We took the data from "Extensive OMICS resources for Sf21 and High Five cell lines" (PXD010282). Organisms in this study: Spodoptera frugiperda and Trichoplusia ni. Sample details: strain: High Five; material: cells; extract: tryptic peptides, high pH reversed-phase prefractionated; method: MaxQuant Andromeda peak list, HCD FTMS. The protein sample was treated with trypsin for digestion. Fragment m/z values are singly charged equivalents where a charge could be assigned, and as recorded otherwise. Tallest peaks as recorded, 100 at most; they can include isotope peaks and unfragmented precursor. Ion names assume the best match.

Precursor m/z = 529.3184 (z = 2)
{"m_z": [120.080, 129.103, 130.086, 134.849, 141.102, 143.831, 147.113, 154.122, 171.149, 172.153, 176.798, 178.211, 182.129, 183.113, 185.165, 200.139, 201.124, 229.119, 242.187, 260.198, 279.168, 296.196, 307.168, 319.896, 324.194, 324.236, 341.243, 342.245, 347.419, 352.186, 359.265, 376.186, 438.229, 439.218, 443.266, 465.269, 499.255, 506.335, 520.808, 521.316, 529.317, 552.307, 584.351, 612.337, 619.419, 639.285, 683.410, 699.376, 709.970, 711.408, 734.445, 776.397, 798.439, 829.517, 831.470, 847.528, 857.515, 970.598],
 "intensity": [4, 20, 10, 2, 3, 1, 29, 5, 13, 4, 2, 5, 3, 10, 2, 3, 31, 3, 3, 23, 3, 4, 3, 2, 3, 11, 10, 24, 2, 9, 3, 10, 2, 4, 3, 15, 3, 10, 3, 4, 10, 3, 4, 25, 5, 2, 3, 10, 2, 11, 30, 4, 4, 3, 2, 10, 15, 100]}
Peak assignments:
147.113: y1
260.198: y2
359.265: y3
506.335: y4
619.419: y5
734.445: y6
847.528: y7
324.194: b3
439.218: b4
552.307: b5
699.376: b6
798.439: b7
129.103: y1-H2O
130.086: y1-NH3
242.187: y2-H2O
829.517: y7-H2O
307.168: b3-NH3
183.113: a2
296.196: a3
520.808: precursor-NH3 2+
529.317: precursor 2+
376.186: internal-DLF
120.080: imm F
Best candidate: N(-17.03)ILDLFVLK
ID confidence: 75%